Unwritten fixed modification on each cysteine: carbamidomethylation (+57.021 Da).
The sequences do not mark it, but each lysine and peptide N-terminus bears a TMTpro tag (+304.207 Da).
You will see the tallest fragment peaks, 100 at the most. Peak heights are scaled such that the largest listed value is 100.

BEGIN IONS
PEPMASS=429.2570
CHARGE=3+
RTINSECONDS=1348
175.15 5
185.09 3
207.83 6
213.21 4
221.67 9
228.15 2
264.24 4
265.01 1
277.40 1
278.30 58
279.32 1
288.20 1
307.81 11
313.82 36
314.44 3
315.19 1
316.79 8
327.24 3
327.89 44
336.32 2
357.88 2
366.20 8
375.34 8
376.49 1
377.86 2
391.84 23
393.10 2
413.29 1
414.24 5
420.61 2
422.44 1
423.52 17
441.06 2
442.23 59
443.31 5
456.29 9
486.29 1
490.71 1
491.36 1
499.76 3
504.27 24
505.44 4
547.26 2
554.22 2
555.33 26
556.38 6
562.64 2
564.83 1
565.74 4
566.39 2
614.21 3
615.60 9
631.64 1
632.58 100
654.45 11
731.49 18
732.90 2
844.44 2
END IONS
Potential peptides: {"HLVQESLR": 0.99}
PTMs: only the fixed ones
Chemical formula: C50[13C]7H97N15[15N]2O16
Monoisotopic mass: 1284.7475 Da
Explained intensity: 78%
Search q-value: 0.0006
Species: Mus musculus
Observed mass: 1284.749 Da
Peak identities: y1 175.15 | y3 375.34 | y4 504.27 | y5 632.58 | y5++ 316.79 | y6 731.49 | y6++ 366.20 | b1 442.23 | b1++ 221.67 | b2 555.33 | b2++ 278.30 | b3 654.45 | b3++ 327.89 | b4++ 391.84 | b5++ 456.29 | b6++ 499.76 | y5-H2O++ 307.81 | precursor-H2O+++ 423.52 | y3 isotope 376.49 | b1 isotope 443.31 | y4 isotope 505.44

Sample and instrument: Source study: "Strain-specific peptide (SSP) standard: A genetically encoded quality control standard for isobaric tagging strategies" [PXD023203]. Source organism: Mus musculus. A TMTpro 16-plex reference sample built from liver proteomes of eight genetically divergent mouse strains serves as a standard to measure reporter-ion interference, using peptides carrying strain-specific missense variants. The same mixed standard was injected in triplicate with three acquisition methods (high-resolution MS2, SPS-MS3, real-time-search MS3), each with and without FAIMS ion mobility. enzyme=trypsin. The measurements used Orbitrap Eclipse as the mass spectrometer and CID for fragmentation. Low-resolution MS/MS; allow 0.5 m/z on fragment masses.